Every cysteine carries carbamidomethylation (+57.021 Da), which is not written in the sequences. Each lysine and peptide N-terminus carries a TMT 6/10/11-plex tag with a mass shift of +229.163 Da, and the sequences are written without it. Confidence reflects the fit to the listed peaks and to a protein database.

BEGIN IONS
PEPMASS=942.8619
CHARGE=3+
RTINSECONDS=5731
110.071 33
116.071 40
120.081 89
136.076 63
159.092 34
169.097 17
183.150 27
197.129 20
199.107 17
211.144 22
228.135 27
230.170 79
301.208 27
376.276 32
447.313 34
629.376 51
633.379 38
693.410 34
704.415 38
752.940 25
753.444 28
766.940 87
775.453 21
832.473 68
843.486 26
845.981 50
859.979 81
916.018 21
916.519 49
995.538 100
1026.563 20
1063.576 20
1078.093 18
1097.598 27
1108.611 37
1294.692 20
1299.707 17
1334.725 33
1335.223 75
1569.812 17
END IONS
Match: ALEELKDAGFWIYGAAGEAK (high)
Chemical formula: C123[13C]12H207N26[15N]3O36; Intensity explained: 68%; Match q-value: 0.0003; Precursor neutral mass: 2825.564 Da; Order not fixed by the main ion series: L2-E4, L5-D7, A8-G9, G17-E18
Fragment assignments: 995.538: y8+; 120.081: Imm-F; 766.940: b10++; 859.979: b11++; 230.170: cleaved tag; 832.473: y7+; 136.076: Imm-Y; 629.376: b7++; 916.519: b12++; 633.379: y4+; 704.415: y5+; 1108.611: y9+; 447.313: y2+; 159.092: Imm-W; 693.410: b9++; 376.276: y1+; 1097.598: b16++; 301.208: b1+; 775.453: y6+; 1294.692: y10+; 1026.563: b14++; 1078.093: y16++; 1569.812: y13+

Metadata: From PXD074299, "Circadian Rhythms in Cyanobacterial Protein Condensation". Sample organism: Synechococcus elongatus PCC 7942 = FACHB-805. Recorded for this sample: strain: PCC 7942; time: dawn; extract: insoluble pellet fraction. The protease used was trypsin. Spectra were recorded on Orbitrap Fusion Lumos using HCD fragmentation.